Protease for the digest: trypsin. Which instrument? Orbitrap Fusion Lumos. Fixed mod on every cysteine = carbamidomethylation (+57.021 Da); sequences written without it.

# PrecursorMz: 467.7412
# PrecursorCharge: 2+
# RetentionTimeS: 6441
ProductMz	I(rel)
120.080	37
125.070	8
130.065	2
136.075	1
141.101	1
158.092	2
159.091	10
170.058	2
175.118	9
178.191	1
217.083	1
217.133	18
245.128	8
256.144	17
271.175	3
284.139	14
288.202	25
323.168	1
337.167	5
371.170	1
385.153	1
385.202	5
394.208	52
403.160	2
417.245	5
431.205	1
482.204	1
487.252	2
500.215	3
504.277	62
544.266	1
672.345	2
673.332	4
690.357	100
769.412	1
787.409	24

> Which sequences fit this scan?
FPWSEIR (confidence 99%)

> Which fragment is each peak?
y(1) at 175.118 | y(2) at 288.202 | y(3) at 417.245 | y(4) at 504.277 | y(5) at 690.357 | y(6) at 787.409 | y(6) 2+ at 394.208 | b(2) at 245.128 | b(3) at 431.205 | y(1)-NH3 at 158.092 | y(2)-NH3 at 271.175 | y(4)-NH3 at 487.252 | y(5)-H2O at 672.345 | y(5)-NH3 at 673.332 | y(5)-NH3 2+ at 337.167 | y(6)-H2O 2+ at 385.202 | a(2) at 217.133 | int SE at 217.083 | int PW-CO at 256.144 | int PW at 284.139 | int PWS at 371.170 | int WSE-H2O at 385.153 | int WSE at 403.160 | int PWSE at 500.215 | F immonium at 120.080 | W immonium at 159.091

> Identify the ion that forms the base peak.
It is y(5) at m/z 690.357: the last 5 residues (WSEIR), charge 1+.